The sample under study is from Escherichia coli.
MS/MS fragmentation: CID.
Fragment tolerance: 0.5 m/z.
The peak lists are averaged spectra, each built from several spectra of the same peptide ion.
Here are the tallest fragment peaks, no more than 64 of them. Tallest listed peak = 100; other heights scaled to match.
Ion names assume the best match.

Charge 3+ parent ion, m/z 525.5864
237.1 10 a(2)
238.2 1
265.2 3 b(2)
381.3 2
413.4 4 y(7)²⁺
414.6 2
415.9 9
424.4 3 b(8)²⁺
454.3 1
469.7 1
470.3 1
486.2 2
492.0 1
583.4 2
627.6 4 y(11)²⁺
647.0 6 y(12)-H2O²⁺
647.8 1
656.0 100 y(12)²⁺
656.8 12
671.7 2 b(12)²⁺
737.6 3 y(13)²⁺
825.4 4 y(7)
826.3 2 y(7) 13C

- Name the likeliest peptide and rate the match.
  TYGSEVLPNHENSK
Chance of being right: 0.99
Close rivals: none

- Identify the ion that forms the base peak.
  The annotation at m/z 656.0 is y(12)²⁺, which stands for the last 12 residues (GSEVLPNHENSK), charge 2+.